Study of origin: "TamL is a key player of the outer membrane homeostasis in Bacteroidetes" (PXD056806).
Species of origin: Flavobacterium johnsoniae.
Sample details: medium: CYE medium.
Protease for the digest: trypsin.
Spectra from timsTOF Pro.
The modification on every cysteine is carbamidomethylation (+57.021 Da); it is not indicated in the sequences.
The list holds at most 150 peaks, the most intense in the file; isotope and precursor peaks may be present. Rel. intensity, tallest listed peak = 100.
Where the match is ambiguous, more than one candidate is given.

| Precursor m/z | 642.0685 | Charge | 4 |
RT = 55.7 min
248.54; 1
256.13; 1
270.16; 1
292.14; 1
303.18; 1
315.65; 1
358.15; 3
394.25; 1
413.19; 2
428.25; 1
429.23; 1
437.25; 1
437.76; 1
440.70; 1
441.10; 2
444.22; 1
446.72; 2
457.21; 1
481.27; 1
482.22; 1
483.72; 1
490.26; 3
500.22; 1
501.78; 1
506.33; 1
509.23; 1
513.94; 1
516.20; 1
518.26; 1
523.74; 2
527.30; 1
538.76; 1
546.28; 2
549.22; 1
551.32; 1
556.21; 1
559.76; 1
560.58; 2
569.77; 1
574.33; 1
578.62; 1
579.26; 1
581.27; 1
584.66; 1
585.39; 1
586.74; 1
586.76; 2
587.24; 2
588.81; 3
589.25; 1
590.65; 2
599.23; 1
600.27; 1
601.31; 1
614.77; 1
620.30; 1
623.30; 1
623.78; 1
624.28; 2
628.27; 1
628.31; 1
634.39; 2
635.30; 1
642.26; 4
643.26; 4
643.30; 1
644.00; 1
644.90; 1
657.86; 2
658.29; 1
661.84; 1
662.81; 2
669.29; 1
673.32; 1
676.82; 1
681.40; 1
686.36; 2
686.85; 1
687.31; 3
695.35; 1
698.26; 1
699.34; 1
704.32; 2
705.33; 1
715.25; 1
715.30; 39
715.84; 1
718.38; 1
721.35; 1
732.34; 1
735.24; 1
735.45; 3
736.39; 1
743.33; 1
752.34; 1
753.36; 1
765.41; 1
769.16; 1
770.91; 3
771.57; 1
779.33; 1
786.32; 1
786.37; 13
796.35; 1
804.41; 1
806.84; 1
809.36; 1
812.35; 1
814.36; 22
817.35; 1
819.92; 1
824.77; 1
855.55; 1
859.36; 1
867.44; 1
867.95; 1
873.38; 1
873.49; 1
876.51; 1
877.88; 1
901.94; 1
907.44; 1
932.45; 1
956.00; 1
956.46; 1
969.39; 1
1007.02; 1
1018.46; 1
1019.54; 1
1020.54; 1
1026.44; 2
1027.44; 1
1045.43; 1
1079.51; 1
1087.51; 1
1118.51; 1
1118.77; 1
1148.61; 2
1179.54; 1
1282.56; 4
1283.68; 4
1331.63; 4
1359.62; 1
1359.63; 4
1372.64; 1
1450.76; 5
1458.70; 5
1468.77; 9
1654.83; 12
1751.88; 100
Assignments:
358.15 b7(2+)
490.26 y13(3+)
506.33 y4
513.94 y14(3+)
516.20 b4
587.24 b5
589.25 b12-NH3(2+)
634.39 y6
658.29 b6
686.36 y12(2+)
686.85 y12(2+) 13C
687.31 b20(3+)
698.26 b7-NH3
715.30 b7
735.45 y7
786.37 a8
796.35 b8-H2O
814.36 b8
867.44 y16-H2O(2+)
867.95 y16-NH3(2+)
1026.44 b10
1450.76 y13-H2O
1468.77 y13
1654.83 y15
1751.88 y16
What it could be:
* DREDAAGVPDAPSHFQHTAGLVFK [90%]
Mods: none; Precursor error: +1.6 ppm; Matched intensity: 60%; Bond coverage: 12 of 23; Protein: Cell envelope biogenesis protein OmpA (BKM63_04650, A0A1J7CPQ2); Organism: Flavobacterium johnsoniae; Peptide ends: one end was not made by the enzyme; Stretches of unproven order: D1-D4, S13-H17, A19-G20, L21-K24